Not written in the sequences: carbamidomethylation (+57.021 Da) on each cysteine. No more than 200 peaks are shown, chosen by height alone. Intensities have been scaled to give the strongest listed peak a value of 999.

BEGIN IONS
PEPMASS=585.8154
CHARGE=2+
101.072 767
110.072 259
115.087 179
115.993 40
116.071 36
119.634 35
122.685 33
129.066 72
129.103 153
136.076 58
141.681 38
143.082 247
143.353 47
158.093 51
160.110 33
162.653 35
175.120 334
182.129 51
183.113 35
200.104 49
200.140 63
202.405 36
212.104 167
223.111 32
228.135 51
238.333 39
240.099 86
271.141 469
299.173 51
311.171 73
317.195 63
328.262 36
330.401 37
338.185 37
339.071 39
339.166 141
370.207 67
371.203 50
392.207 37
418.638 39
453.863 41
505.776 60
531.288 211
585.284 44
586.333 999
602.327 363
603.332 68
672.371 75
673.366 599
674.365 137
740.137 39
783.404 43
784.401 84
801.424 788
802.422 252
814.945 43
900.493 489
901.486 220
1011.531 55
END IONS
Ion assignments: 175.120 y1 +R | 317.195 y3 +AA | 531.288 y5 +AE(+14.02) | 602.327 y6 +A | 673.366 y7 +A | 801.424 y8 +Q | 900.493 y9 +V | 143.082 b2 +AA | 271.141 b3 +Q | 370.207 b4 +V | 158.093 y1-NH3 | 784.401 y8-NH3 | 392.207 y8-H2O++ | 1011.531 y10-NH3 | 505.776 y10-H2O++ | 115.087 a2 | 200.104 int. AQ | 200.140 int. QV-CO | 228.135 int. QV | 299.173 int. AQV | 101.072 immonium Q | 603.332 y6 isotope | 674.365 y7 isotope | 802.422 y8 isotope
ID: AAQVQAAAE(+14.02)AAR (probable)
Modifications: methylation on E9; Backbone bonds with an ion: 8 of 11; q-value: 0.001; Protein: 40S ribosomal protein S3 (crp-10, Q7RV52); Protein positions: 234-245; Taxon: Neurospora crassa; Order not shown by the fragments: A8-E9

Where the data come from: The sample comes from Neurospora crassa. Peptides were produced with trypsin as the protease. Mass spectrometer: Q Exactive.